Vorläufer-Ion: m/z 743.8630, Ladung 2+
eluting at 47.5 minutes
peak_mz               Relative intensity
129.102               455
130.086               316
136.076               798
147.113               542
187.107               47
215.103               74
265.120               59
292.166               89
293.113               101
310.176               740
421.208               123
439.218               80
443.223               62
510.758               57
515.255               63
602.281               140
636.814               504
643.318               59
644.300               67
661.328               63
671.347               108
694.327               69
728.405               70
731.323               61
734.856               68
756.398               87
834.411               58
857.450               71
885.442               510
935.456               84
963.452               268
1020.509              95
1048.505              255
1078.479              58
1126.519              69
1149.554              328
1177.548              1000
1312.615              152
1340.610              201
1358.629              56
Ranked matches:
- VDSGRQIEYEYK (99%)
Chemical formula: C65H99N17O23; Monoisotopic mass: 1485.7100 Da; Explained intensity: 89%; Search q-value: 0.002; Protein match: Lamin-B1 (LMNB1, P20700); Protein positions: 230-241; Precursor neutral mass: 1485.711 Da; Specificity: one end was not made by the enzyme
Matched peaks: 1177.548: b10; 136.076: imm(Y); 310.176: y2; 147.113: y1; 885.442: b8; 636.814: y10^2; 129.102: y1-H2O; 1149.554: a10; 130.086: y1-NH3; 1048.505: b9; 1340.610: b11; 1312.615: a11; 602.281: y4; 421.208: y3-H2O; 293.113: int. EY; 1020.509: a9; 292.166: y2-H2O; 756.398: b7; 439.218: y3; 215.103: b2; 857.450: a8; 728.405: a7; 694.327: y11^2; 734.856: parent-H2O^2; 515.255: b5; 443.223: b8^2; 731.323: y5; 265.120: int. EY-CO; 643.318: b6; 187.107: a2

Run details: The sample was prepared from Homo sapiens. Recorded for this sample: strain: HEK-293T; material: nuclear extract; extract: mNeonGreen-Trap immunoprecipitation. The protease here was trypsin. Mass spectrometer: Orbitrap Exploris 480. Fragmentation method: HCD.